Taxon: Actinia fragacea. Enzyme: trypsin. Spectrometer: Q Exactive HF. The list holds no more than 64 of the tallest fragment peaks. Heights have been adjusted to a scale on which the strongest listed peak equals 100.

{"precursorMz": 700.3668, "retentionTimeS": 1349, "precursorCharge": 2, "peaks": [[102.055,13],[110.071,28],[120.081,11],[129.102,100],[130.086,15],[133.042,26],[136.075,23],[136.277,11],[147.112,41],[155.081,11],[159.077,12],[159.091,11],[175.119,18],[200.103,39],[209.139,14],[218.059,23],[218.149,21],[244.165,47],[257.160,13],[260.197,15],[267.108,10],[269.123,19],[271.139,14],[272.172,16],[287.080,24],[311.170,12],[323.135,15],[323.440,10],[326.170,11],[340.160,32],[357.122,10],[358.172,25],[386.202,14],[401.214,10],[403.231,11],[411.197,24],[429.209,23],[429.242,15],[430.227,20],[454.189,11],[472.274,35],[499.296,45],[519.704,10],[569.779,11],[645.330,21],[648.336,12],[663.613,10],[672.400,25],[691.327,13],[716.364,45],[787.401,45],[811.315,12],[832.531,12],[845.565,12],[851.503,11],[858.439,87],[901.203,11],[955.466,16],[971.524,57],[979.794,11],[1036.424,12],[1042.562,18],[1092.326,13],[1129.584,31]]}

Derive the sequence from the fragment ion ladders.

Given a precursor m/z of 700.3668 and a charge of 2+, the neutral mass equals 1398.719 Da.

y-ion ladder, read starting at the C-terminus, from H2O plus a proton (19.018):
y1 147.112: +128.094 = K
y3 403.231: +256.119 = a gap consistent with Q + Q
y5 645.330: +242.099 = a gap (could be N + Q, in either order)
y6 716.364: +71.034 = A
y7 787.401: +71.037 = A
y8 858.439: +71.038 = A
y9 971.524: +113.085 = L/I
y10 1042.562: +71.038 = A
y11 1129.584: +87.022 = S
How far from the last y ion to MH+? 270.14 = a gap (could be N + R, in either order)

The b ladder begins at 1.007 (a proton) and is read from the N-terminus:
b ion 200.103: +199.096 = a gap (could be A + Q, in either order)
b ion 271.139: +71.036 = A
b ion 358.172: +87.033 = S
b ion 429.209: +71.037 = A

That gives {199.096}ASALAAA{242.099}{256.119}K; these steps do not settle the rest. I and L are not distinguished.

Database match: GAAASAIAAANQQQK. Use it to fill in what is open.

199.096: GAA, 199.096 by calculation
242.099: NQ, 242.102 by calculation
256.119: QQ, 256.117 by calculation
Its calculated mass is 1398.722 Da, and the precursor gives 1398.719.

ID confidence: 99%
Fragment ions:
129.10 y1-H2O
858.44 y8
971.52 y9
787.40 y7
716.36 y6
147.11 y1
200.10 b3
340.16 b5-H2O
1129.58 y11
358.17 b5
411.20 b6-H2O
429.21 b6
645.33 y5
1042.56 y10
130.09 y1-NH3
386.20 y3-NH3
271.14 b4
257.16 y2-H2O
403.23 y3
401.21 a6